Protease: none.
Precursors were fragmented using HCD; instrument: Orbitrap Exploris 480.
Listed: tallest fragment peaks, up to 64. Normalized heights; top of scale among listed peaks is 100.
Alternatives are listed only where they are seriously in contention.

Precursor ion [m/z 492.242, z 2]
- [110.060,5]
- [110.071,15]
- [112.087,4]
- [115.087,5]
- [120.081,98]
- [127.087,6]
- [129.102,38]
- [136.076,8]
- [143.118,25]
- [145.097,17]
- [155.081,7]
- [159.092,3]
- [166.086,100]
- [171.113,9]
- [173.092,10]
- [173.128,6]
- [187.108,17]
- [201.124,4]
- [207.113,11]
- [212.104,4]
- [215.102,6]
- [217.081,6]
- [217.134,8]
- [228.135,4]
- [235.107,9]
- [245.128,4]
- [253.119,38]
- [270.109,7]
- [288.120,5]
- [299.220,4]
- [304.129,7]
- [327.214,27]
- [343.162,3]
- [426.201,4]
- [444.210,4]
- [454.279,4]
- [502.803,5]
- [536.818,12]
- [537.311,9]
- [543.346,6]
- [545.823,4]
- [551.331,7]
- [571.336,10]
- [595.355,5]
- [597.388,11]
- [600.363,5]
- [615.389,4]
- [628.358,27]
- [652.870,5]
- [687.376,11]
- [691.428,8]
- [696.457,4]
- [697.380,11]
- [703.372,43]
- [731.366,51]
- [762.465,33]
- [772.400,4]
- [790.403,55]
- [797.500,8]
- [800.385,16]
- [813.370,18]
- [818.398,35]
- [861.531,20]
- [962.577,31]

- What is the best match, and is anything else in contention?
  AVRPFGCSF
Confidence: confident, 99%

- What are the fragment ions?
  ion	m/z
y1	166.086
immonium F	120.081
a8	790.403
b7	731.366
a7	703.372
y2	253.119
b8	818.398
b3	327.214
b6	628.358
a2	143.118
y7	813.370
b8-18	800.385
b5	571.336
y2-18	235.107
b2	171.113
int(PF-28)	217.134
a6	600.363
immonium R-17	112.087
int(PF)	245.128
a3	299.220
Further peaks fit a co-eluting peptide: ATDVQTVAQRLKF [z=3] - b2 173.092, b3 288.120, y5 691.428, y6 762.465, y7 861.531, y8 962.577